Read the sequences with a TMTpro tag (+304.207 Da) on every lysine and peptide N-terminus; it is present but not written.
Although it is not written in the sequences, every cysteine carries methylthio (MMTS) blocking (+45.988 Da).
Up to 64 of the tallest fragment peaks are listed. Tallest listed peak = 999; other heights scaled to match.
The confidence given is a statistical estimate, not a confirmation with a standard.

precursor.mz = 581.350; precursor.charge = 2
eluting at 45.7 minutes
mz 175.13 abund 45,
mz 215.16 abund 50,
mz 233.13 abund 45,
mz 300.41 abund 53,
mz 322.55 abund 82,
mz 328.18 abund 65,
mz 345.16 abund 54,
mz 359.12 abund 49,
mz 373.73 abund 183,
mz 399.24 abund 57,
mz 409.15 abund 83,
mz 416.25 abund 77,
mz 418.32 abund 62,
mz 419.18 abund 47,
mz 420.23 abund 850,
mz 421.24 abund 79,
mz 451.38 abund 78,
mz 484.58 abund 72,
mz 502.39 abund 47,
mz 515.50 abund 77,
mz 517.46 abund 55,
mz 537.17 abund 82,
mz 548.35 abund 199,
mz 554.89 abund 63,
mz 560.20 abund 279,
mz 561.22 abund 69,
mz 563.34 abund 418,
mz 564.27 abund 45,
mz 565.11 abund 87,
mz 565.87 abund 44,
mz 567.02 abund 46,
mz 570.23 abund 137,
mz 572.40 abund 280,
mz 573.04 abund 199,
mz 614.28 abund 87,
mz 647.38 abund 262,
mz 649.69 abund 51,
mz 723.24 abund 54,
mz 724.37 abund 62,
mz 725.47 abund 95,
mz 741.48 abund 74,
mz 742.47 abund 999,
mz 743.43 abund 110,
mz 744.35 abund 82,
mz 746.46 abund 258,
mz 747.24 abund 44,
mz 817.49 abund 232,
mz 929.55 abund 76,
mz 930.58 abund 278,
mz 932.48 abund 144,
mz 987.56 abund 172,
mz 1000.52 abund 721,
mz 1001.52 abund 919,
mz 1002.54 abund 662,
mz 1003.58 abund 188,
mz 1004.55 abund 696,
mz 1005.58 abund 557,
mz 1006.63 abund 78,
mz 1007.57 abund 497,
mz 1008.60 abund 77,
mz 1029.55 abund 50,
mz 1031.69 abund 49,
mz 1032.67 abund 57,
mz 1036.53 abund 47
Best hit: DQVVALGR (high)
Theoretical neutral mass: 1160.6838 Da
Bond coverage: 7 of 7
Protein: Roundabout homolog 1 (ROBO1, Q9Y6N7)
Organism: Homo sapiens
Labelled peaks: 175.13 -> y1; 215.16 -> y2-NH3; 328.18 -> y3-NH3; 345.16 -> y3; 399.24 -> y4-NH3; 416.25 -> y4; 420.23 -> b1; 421.24 -> b1 M+1; 548.35 -> b2; 572.40 -> parent-H2O(2+); 614.28 -> y6; 647.38 -> b3; 725.47 -> y7-NH3; 742.47 -> y7; 743.43 -> y7 M+1; 746.46 -> b4; 817.49 -> b5; 930.58 -> b6; 987.56 -> b7

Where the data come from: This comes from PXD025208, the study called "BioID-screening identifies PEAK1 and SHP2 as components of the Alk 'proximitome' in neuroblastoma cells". The sample was sourced from Homo sapiens. Streptavidin pull-down of biotinylated proteins, on-bead LysC/trypsin digestion, TMTpro 16-plex labelling, high-pH reversed-phase fractionation into 5 fractions; nanoLC C18 on Orbitrap Fusion Lumos, SPS-MS3 reporter quantitation. The sample: strain: neuroblastoma cell line expressing inducible ALK-BirA*; material: cells; extract: streptavidin pull-down of biotinylated proteins. The proteins had been digested by trypsin. Run on Orbitrap Fusion Lumos, fragmented with CID. Fragment m/z values are accurate only to about 0.5.